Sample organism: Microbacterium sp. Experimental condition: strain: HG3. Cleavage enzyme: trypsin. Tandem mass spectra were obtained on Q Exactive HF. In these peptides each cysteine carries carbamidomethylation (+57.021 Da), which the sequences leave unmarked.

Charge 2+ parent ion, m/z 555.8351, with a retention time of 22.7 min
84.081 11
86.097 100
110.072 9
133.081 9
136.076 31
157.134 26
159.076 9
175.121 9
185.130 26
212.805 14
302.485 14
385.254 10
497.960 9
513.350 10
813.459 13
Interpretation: IALNADKPLR
Estimated confidence: firm
Runners-up: none
Modifications: none
Calculated monoisotopic mass: 1109.6557 Da
Bonds covered: 5 of 9
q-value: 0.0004
Peaks accounted for:
84.081	immonium K-NH3
86.097	immonium L/I
157.134	a2
175.121	y1
185.130	b2
385.254	y3
513.350	y4
813.459	y7